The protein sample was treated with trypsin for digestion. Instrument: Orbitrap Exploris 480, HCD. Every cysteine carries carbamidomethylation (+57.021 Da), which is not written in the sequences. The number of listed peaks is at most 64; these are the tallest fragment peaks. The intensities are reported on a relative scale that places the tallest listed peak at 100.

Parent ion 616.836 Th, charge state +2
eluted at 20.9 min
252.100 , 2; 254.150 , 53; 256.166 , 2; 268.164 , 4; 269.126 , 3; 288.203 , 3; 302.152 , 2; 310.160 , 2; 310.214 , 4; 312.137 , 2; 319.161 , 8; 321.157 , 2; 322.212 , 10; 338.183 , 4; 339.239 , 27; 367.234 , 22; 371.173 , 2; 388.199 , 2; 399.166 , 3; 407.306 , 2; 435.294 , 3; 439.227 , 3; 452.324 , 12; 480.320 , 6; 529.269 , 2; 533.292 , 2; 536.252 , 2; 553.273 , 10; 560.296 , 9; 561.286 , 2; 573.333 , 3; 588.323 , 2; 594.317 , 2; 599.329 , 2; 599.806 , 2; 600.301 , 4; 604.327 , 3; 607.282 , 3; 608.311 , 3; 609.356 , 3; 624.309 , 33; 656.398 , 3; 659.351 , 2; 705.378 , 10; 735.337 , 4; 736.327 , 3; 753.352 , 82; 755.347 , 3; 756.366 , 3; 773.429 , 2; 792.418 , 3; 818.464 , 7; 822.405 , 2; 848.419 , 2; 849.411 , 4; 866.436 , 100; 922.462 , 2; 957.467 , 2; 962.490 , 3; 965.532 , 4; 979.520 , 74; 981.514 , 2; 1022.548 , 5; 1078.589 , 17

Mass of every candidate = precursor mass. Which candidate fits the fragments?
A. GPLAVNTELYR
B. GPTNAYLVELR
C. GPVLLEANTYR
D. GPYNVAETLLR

C fits best. Number of matched b and y ions: 4 for A, 3 for B, 13 for C and 3 for D.

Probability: 99%
Assigned peaks: 866.436 = y7 | 753.352 = y6 | 979.520 = y8 | 254.150 = b3 | 624.309 = y5 | 339.239 = a4 | 367.234 = b4 | 1078.589 = y9 | 452.324 = a5 | 553.273 = y4 | 480.320 = b5 | 735.337 = y6-H2O | 849.411 = y7-NH3 | 310.214 = internal-PVL | 338.183 = y2 | 439.227 = y3 | 736.327 = y6-NH3 | 962.490 = y8-NH3 | 607.282 = y5-NH3 | 609.356 = b6 | 848.419 = y7-H2O | 321.157 = y2-NH3 | 588.323 = y10++